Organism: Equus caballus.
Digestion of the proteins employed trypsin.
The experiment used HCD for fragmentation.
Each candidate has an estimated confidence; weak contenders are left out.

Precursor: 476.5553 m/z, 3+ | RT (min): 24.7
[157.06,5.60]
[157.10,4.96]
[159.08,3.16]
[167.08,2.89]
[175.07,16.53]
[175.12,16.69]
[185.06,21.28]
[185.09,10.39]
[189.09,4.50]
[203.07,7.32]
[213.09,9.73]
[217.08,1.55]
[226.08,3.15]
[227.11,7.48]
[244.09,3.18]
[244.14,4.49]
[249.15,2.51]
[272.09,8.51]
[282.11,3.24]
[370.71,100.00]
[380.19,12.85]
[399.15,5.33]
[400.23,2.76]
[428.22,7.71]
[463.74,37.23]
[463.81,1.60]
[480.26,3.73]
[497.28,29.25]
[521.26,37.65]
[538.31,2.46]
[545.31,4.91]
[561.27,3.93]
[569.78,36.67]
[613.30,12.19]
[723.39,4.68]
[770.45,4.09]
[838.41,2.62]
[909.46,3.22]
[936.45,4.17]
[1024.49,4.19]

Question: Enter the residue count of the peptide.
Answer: Number of residues: 14.

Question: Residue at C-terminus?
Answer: R, arginine.

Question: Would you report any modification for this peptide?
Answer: Negative.

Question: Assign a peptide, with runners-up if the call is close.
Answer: DSSPDADSRPGPAR [0.99]

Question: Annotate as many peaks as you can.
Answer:
  175.12 y1
  400.23 y4
  497.28 y5
  249.15 y5^2
  370.71 y7^2
  428.22 y8^2
  463.74 y9^2
  521.26 y10^2
  569.78 y11^2
  380.19 y11^3
  613.30 y12^2
  203.07 b2
  480.26 y5-NH3
  723.39 y7-NH3
  838.41 y8-NH3
  909.46 y9-NH3
  1024.49 y10-NH3
  561.27 y11-NH3^2
  185.06 b2-H2O
  272.09 b3-H2O
  175.07 a2
  157.10 internal-SP-CO
  167.08 internal-SP-H2O
  185.09 internal-SP
  213.09 internal-PD
  244.14 internal-SR
  399.15 internal-PDAD